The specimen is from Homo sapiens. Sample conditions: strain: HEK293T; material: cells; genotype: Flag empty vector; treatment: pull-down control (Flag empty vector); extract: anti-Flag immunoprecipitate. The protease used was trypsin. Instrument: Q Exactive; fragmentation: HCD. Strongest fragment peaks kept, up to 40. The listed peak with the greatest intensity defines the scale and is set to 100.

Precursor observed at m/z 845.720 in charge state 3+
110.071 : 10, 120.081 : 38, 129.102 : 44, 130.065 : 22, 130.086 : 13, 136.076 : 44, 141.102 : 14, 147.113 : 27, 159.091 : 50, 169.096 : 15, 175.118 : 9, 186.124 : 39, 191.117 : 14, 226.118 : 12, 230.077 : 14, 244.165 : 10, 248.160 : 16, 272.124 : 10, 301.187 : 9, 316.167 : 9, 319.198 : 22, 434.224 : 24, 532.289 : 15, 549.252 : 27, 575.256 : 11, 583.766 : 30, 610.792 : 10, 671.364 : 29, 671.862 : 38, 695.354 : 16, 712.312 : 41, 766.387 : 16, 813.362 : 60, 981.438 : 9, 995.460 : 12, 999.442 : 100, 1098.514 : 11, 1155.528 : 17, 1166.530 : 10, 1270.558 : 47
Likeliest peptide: (cam)-AFKQYANDNGVDGVWTYDDATK
Estimated confidence: tentative, 60%
Next best: AFK(cam)QYANDNGVDGVWTYDDATK (doubtful, 10%); none of these (doubtful, 30%)
Matched peaks (top candidate):
110.071 : 10 "unknown", 120.081 : 38 "F immonium", 129.102 : 44 "y(1)-H2O", 130.065 : 22 "unknown", 130.086 : 13 "y(1)-NH3", 136.076 : 44 "Y immonium", 141.102 : 14 "unknown", 147.113 : 27 "y(1)", 159.091 : 50 "W immonium", 169.096 : 15 "unknown", 175.118 : 9 "unknown", 186.124 : 39 "unknown", 191.117 : 14 "unknown", 226.118 : 12 "unknown", 230.077 : 14 "ND internal", 244.165 : 10 "unknown", 248.160 : 16 "y(2)", 272.124 : 10 "GVD internal", 301.187 : 9 "y(3)-H2O", 316.167 : 9 "unknown", 319.198 : 22 "y(3)", 434.224 : 24 "y(4)", 532.289 : 15 "b(4)", 549.252 : 27 "y(5)", 575.256 : 11 "b(10)-NH3++", 583.766 : 30 "b(10)++", 610.792 : 10 "unknown", 671.364 : 29 "unknown", 671.862 : 38 "unknown", 695.354 : 16 "b(5)", 712.312 : 41 "y(6)", 766.387 : 16 "b(6)", 813.362 : 60 "y(7)", 981.438 : 9 "y(8)-H2O", 995.460 : 12 "b(8)", 999.442 : 100 "y(8)", 1098.514 : 11 "y(9)", 1155.528 : 17 "y(10)", 1166.530 : 10 "b(10)", 1270.558 : 47 "y(11)"